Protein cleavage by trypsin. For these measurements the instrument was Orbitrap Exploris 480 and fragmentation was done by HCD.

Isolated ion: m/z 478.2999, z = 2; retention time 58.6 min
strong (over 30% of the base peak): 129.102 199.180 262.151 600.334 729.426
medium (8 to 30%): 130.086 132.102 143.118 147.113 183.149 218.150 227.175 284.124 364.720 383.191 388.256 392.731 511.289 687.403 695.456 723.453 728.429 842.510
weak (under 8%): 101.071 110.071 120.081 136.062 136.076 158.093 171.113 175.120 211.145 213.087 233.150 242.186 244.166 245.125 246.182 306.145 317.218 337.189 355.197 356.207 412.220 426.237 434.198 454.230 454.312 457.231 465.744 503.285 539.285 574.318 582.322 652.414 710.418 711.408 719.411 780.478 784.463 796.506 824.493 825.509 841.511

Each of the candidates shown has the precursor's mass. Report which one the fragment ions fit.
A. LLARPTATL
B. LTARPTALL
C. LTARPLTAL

LLARPTATL, choice A.

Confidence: 0.99
Peak annotations:
m/z 132.102: y1
m/z 199.180: a2
m/z 227.175: b2
m/z 233.150: y2
m/z 356.207: y7-H2O++
m/z 454.312: b4
m/z 652.414: b6
m/z 695.456: a7
m/z 711.408: y7-H2O
m/z 723.453: b7
m/z 729.426: y7
m/z 796.506: a8
m/z 824.493: b8
m/z 842.510: y8